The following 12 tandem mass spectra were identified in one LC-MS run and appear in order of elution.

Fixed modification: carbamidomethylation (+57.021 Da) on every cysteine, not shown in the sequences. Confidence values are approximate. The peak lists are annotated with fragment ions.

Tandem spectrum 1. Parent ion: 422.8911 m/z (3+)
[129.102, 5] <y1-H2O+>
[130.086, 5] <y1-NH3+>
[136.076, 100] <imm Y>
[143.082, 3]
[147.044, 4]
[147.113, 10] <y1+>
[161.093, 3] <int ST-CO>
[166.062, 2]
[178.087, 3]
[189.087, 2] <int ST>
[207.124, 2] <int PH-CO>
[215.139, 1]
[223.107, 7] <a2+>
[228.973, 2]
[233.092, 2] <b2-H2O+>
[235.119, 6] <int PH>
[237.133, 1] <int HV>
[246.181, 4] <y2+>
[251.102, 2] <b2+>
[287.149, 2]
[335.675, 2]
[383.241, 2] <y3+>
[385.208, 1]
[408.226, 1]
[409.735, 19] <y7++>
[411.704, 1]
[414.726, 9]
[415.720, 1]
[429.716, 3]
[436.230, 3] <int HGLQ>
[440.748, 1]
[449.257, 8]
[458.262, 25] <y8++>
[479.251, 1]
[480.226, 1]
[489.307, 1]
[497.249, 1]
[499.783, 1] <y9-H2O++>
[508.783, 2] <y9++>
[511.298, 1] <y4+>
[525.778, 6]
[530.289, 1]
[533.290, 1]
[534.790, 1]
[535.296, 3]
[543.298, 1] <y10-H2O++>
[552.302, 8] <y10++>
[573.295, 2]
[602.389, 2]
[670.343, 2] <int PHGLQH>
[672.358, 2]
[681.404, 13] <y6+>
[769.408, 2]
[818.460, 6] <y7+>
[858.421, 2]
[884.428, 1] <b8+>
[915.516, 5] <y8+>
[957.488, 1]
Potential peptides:
#1 YSTPHGLQHVK	99%

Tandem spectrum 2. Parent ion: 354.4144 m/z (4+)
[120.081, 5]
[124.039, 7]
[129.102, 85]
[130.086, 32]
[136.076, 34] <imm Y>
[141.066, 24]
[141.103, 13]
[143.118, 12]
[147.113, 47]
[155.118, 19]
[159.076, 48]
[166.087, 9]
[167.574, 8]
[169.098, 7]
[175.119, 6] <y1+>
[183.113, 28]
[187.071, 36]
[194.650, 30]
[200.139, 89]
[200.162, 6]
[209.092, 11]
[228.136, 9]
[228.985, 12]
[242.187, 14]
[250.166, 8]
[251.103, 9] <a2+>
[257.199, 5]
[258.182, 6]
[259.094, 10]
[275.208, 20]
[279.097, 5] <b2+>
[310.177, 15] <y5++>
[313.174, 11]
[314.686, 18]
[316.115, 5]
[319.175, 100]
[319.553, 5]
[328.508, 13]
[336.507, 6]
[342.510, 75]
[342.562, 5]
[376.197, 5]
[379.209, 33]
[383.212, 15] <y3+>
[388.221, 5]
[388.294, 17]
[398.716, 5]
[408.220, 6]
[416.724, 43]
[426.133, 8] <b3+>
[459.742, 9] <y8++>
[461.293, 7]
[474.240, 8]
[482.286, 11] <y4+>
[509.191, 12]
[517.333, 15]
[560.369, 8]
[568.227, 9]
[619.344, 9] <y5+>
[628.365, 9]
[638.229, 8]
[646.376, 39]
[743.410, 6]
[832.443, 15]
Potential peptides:
#1 YDM(ox)APAMHVAHR	85%
#2 something unlisted	15%

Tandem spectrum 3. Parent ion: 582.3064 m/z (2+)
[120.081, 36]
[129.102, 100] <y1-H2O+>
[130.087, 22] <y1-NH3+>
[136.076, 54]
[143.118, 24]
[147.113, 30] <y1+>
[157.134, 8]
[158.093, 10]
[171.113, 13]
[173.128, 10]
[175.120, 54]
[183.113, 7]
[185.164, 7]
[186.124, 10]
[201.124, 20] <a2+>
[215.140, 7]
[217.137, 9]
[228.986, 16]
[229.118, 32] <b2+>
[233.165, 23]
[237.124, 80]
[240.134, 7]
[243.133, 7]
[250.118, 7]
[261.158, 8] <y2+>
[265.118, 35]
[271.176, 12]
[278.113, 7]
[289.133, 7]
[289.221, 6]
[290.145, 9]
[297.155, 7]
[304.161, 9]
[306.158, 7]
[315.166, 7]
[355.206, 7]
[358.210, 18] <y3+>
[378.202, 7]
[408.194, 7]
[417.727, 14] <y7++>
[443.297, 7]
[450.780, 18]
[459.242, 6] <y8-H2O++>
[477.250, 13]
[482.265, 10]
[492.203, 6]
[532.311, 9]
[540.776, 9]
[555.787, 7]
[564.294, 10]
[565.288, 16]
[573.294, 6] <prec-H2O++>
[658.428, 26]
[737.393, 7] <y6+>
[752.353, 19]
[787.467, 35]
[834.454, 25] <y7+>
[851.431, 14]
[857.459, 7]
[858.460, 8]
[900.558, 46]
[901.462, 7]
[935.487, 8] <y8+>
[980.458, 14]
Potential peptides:
#1 LDTPELHPNK	99%

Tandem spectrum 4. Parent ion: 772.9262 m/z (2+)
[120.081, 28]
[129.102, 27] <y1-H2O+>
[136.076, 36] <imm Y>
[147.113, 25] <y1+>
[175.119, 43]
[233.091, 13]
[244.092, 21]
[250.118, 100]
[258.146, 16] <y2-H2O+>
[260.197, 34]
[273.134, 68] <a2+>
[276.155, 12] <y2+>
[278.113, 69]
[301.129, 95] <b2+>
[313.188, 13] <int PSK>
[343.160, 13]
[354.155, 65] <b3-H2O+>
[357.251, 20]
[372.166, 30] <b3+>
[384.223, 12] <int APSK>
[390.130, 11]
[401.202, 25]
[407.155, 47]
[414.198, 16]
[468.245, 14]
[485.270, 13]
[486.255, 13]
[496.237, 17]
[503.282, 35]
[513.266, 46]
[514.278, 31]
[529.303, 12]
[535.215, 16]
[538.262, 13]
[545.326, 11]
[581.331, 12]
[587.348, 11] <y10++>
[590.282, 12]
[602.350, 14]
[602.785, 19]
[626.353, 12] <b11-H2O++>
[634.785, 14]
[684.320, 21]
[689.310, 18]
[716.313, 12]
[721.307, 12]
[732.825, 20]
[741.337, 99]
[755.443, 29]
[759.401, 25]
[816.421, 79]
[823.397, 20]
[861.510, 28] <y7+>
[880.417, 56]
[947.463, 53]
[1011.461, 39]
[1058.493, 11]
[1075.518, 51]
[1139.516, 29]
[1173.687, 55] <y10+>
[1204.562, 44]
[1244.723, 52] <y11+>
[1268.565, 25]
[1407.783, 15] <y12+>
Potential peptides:
#1 HYAPSKPLYLVEK	99%

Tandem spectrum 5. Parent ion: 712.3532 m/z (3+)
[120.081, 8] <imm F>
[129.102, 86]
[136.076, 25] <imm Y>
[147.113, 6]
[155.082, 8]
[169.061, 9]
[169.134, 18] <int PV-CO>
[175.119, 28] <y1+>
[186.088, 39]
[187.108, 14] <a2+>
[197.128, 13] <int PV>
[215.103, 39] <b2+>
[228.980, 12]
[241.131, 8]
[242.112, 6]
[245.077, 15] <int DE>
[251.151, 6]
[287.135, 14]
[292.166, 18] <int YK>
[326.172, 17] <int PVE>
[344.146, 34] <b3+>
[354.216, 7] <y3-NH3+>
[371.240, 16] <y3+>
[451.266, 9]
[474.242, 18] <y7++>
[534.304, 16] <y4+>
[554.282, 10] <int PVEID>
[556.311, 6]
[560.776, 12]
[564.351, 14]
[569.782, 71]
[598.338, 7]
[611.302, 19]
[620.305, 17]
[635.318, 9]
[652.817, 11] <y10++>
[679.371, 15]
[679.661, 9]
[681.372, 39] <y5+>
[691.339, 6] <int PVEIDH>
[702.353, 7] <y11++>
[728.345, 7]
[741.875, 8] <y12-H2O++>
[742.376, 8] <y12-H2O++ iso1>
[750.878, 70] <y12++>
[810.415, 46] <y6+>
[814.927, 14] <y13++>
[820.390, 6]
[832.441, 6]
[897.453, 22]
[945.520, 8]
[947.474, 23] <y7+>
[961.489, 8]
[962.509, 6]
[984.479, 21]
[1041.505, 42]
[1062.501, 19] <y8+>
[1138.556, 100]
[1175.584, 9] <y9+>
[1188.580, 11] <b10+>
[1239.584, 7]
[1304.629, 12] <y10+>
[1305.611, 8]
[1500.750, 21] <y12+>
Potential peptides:
#1 VDEYKPVEIDHEFYPVR	99%

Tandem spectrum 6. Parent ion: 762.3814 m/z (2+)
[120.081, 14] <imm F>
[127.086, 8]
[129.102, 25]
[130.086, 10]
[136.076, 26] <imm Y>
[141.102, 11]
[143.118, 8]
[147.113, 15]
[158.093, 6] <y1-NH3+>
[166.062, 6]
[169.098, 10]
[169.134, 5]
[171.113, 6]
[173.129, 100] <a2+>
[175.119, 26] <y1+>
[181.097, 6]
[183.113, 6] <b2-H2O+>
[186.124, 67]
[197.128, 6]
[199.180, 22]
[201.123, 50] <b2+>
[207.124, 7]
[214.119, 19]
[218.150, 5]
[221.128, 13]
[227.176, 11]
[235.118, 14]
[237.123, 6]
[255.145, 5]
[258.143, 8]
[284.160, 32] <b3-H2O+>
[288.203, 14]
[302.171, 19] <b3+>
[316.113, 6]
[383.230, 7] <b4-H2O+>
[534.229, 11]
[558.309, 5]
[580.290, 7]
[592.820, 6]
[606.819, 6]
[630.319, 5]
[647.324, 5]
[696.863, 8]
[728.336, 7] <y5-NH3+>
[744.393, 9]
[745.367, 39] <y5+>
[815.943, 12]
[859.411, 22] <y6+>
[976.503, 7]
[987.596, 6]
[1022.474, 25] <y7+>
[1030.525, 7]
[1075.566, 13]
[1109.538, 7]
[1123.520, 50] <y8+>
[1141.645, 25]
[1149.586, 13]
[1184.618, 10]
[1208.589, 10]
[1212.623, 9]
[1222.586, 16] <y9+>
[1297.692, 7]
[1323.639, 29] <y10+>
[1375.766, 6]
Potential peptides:
#1 TVTVTYNPYYFR	99%

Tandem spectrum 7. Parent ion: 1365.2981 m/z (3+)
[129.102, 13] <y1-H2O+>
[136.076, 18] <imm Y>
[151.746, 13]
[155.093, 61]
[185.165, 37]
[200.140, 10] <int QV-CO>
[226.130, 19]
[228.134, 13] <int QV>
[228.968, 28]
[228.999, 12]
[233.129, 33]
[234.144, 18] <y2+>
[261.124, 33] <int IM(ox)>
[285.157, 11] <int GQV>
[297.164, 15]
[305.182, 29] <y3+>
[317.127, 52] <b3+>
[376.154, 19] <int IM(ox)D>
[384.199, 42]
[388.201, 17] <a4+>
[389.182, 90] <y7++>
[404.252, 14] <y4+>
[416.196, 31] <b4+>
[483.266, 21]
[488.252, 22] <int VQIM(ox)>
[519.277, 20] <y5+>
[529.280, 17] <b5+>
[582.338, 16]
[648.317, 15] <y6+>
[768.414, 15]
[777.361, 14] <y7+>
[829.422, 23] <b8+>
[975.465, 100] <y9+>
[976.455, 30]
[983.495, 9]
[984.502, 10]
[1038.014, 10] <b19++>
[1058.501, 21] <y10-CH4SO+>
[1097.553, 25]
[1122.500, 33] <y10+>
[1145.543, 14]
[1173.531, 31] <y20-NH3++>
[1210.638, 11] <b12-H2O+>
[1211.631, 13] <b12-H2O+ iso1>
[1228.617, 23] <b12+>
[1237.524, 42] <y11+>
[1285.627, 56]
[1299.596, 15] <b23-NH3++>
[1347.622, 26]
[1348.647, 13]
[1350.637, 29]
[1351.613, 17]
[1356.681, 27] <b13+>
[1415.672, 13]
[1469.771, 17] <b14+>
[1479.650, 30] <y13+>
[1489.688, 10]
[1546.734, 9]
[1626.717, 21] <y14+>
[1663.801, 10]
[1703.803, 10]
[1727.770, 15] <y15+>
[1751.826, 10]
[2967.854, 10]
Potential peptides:
#1 MGQVISNVGDKVQIM(ox)DLETYETFEIDM(ox)PTEEDVASK	99%

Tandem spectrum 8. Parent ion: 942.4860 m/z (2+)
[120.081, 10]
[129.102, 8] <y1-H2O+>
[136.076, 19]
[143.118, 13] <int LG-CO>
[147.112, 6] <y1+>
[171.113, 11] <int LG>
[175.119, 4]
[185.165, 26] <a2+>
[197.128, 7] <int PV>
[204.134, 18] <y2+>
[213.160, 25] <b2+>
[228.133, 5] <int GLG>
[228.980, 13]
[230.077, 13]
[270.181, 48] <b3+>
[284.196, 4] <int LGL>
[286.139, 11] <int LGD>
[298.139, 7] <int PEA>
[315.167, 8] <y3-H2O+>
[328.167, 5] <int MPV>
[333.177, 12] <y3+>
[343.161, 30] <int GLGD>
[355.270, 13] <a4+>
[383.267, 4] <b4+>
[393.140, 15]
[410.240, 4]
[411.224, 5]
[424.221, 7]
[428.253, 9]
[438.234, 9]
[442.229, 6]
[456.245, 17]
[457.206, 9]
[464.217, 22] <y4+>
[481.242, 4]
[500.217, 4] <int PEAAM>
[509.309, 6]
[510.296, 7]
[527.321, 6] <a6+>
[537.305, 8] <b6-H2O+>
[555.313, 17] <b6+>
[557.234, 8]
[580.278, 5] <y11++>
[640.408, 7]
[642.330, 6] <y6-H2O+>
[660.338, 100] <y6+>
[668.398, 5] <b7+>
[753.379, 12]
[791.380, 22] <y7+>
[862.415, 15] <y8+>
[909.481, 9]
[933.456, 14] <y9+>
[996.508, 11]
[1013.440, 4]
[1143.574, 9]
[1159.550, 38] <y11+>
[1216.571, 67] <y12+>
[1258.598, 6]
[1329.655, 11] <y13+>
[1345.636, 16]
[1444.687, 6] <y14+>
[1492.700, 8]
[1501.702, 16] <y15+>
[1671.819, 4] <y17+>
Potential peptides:
#1 VLGLGDIGPEAAMPVMEGK	99%

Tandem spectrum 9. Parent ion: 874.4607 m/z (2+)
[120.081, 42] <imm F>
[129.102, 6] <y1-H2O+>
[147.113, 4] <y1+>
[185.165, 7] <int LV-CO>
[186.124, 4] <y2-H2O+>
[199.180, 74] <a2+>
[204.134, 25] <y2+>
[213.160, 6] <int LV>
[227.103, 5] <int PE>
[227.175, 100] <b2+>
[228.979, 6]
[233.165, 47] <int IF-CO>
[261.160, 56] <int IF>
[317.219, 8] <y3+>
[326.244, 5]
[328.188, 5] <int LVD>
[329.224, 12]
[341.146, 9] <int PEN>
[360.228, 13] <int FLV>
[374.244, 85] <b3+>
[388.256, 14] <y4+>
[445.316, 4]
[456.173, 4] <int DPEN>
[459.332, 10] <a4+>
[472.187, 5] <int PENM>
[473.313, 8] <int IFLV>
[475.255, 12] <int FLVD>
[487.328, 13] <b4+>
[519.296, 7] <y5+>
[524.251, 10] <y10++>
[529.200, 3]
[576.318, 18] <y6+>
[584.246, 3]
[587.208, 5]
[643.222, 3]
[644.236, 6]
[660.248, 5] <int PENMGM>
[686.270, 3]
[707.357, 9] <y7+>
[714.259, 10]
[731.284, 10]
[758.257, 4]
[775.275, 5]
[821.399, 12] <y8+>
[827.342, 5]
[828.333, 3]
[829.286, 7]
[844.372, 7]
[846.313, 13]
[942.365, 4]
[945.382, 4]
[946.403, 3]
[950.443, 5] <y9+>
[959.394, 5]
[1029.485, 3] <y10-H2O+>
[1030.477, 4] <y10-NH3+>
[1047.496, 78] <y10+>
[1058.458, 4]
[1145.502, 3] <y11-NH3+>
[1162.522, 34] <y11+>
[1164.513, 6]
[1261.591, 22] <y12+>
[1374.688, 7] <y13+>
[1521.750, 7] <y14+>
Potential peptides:
#1 IIFLVDPENMGMAIGK	99%

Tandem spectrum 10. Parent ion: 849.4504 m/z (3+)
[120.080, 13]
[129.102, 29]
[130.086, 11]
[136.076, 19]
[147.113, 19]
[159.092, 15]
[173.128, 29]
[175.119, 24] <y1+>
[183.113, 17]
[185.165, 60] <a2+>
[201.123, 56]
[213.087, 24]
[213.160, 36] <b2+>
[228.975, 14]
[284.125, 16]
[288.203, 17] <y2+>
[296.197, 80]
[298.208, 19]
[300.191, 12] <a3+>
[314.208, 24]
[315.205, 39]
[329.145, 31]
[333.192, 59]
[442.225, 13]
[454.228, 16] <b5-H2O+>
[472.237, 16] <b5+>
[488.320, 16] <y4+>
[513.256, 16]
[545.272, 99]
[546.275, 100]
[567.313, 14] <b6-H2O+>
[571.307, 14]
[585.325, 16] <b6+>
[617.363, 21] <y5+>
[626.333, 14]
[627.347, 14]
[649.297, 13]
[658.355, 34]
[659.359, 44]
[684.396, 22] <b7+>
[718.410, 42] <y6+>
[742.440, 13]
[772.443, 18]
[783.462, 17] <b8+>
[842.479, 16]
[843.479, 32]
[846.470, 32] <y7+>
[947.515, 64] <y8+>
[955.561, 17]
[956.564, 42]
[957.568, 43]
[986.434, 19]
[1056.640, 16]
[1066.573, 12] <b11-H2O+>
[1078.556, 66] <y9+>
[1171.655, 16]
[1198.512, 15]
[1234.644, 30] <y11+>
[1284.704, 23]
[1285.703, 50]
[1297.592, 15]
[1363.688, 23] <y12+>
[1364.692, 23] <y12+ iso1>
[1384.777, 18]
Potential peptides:
#1 VLDGSIVVVDSVEGVMTQTETVLR	99%
Likely also present: ISLVNDVLAILPDWK, charge 2, m/z 848.49; its peaks: y1+ 147.11, b2+ 201.12, b3+ 314.21, y2+ 333.19, y4+ 545.27, y5+ 658.36, y7+ 842.48, y8+ 955.56

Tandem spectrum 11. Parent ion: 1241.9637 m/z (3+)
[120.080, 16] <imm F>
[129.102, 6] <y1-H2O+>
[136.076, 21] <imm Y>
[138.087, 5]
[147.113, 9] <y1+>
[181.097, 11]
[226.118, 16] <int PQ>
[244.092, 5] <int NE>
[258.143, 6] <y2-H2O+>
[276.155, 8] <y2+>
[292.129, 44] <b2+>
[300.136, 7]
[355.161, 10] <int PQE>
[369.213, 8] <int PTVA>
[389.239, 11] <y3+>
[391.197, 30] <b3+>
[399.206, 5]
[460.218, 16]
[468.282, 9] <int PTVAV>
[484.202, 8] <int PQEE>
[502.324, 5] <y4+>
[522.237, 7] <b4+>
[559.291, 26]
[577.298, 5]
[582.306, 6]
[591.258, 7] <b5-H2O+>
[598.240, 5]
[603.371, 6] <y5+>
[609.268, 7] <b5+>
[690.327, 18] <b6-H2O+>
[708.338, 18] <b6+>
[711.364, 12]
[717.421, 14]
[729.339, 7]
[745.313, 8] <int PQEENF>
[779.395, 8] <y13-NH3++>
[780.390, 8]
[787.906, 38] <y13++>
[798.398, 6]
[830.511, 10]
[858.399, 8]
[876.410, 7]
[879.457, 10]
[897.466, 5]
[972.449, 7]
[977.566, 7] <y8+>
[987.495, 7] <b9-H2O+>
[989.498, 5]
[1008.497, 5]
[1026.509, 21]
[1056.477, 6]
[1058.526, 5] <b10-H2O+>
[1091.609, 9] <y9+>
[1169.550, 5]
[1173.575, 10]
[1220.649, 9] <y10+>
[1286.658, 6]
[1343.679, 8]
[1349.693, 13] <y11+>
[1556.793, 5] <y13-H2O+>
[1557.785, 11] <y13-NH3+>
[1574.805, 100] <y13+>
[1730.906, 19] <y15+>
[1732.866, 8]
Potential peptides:
#1 YQVMSVPTVAVNESVEFIGVPQEENFLNTLLEK	99%

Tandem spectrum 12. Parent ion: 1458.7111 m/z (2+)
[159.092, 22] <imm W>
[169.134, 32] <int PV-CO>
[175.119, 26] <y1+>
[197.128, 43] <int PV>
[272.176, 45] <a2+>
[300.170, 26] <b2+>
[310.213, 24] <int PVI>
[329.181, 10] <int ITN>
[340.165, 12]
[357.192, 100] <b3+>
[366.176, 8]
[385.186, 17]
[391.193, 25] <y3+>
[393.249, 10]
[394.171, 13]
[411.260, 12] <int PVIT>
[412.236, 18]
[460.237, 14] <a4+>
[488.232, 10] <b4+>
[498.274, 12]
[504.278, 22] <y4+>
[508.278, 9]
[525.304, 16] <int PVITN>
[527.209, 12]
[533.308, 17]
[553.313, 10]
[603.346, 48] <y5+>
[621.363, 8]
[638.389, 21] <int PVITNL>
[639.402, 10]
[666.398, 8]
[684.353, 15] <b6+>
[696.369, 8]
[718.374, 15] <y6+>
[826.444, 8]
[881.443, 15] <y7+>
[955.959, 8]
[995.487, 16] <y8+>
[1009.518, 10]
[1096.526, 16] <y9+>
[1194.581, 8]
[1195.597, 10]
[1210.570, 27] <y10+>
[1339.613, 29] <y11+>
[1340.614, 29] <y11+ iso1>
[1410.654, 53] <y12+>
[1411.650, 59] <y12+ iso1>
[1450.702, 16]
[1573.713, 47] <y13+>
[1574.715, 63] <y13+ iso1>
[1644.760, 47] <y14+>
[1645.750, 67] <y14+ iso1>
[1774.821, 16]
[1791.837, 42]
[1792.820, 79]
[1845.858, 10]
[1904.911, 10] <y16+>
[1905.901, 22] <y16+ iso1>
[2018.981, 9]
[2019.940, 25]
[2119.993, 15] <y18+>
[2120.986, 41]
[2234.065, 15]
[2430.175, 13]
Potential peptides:
#1 WIGMPVITNLFAYAENTNYDVLSER	99%

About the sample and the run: Sample conditions: organism: Metallosphaera javensis; material: whole cells; treatment: none (host monoculture). The digestion used trypsin. The instrument was Orbitrap Exploris 480, and the fragmentation method was HCD.